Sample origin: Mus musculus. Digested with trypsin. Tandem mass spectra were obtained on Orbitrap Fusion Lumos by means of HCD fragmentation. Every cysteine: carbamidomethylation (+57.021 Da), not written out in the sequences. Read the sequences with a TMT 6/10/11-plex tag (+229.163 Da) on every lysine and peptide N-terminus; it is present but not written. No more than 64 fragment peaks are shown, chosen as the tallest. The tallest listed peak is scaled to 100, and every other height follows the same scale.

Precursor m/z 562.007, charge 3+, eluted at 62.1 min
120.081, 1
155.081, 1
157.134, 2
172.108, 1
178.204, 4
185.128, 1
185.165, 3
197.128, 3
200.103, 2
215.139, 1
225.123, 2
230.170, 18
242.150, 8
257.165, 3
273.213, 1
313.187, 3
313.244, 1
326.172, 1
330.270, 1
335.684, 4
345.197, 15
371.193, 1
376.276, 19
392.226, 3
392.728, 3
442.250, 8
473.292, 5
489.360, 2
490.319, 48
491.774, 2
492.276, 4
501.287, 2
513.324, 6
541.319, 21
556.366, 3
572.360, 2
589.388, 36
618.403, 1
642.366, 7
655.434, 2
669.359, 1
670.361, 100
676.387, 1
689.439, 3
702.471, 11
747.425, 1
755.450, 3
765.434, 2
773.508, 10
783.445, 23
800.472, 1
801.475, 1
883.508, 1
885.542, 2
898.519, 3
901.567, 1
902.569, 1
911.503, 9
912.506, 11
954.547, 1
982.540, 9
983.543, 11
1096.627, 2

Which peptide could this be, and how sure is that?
{"DPVEIQALVNK": "99%"}

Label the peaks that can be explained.
int AL-CO 157.13; int QA-CO 172.11; int AL 185.13; int PV 197.13; int QA 200.10; cleaved tag 230.17; int IQ 242.15; int IQA 313.19; int PVE 326.17; b1 345.20; int EIQ 371.19; y1 376.28; b2 442.25; y2-NH3 473.29; y2 490.32; a3 513.32; b3 541.32; y3 589.39; a4 642.37; b4 670.36; y4 702.47; a5 755.45; b5-H2O 765.43; y5 773.51; b5 783.45; a6 883.51; y6 901.57; b6 911.50; a7 954.55; b7 982.54
Likely also present: GIVGVENVAELK/3 at m/z 562.68, with y2 489.36; b4 556.37; y3 618.40; b5 655.43; y4 689.44; b7 898.52